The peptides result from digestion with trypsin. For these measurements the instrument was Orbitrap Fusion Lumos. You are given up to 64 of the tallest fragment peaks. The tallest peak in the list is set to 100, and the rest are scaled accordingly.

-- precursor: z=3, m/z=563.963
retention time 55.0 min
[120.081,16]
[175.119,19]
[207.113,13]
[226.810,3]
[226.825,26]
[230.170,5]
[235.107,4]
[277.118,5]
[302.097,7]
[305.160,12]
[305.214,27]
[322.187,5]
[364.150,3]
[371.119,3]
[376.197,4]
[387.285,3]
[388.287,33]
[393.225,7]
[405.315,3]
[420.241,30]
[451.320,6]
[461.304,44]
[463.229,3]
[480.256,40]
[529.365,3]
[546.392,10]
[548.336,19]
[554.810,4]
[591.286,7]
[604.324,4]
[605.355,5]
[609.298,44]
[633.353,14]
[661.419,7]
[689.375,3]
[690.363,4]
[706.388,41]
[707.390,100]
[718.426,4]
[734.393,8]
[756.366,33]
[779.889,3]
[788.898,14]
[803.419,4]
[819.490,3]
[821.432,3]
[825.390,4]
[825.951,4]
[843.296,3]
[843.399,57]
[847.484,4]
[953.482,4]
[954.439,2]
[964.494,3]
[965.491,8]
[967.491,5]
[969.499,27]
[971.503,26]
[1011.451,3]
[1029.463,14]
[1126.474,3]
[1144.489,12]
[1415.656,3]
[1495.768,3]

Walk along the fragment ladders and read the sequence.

Since the precursor at m/z 563.963 has charge 3+, its neutral mass is 1688.867 Da.

y fragments, read from the C-terminus, starting with one water and one proton (19.018):
y1 175.119: +156.101 = R
y2 322.187: +147.068 = F
y3 393.225: +71.038 = A
y4 480.256: +87.031 = S
y5 609.298: +129.042 = E
y6 756.366: +147.068 = F
y7 843.399: +87.033 = S
y(n) 1029.463: +186.064 = a gap, perhaps W, or A + D, or E + G
y(n) 1144.489: +115.026 = D
How far from the last y ion to MH+? 545.39 = a gap, perhaps K(+304.21) + L/I

The b ions, taken from the N-terminus, build up from a proton (1.007):
b2 546.392: +545.385 = a gap, perhaps K(+304.21) + L/I
b3 661.419: +115.027 = D
b(n) 847.484: +186.065 = a gap, perhaps W, or A + D, or E + G

Partial sequence: [545.385]D[186.065]SFESAFR.

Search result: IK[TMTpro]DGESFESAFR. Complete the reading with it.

IK[TMTpro] weighs 545.386, for the gap of 545.385.
GE weighs 186.064, for the gap of 186.065.
The whole peptide comes to 1688.869 Da, against 1688.867 measured.

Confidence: 0.99
Labelled peaks: {"175.12": "y1", "322.19": "y2", "393.23": "y3", "480.26": "y4", "609.30": "y5", "756.37": "y6", "843.40": "y7", "1029.46": "y9", "1144.49": "y10", "788.90": "y11^2", "546.39": "b2", "661.42": "b3", "847.48": "b5", "305.16": "y2-NH3", "376.20": "y3-NH3", "463.23": "y4-NH3", "591.29": "y5-H2O", "825.39": "y7-H2O", "954.44": "y8-H2O", "1011.45": "y9-H2O", "1126.47": "y10-H2O", "779.89": "y11-H2O^2", "529.37": "b2-NH3", "819.49": "a5", "302.10": "int(DGE)", "364.15": "int(ESF)", "605.36": "int(K[TMTpro]DG)", "120.08": "Imm-F", "305.21": "whole tag"}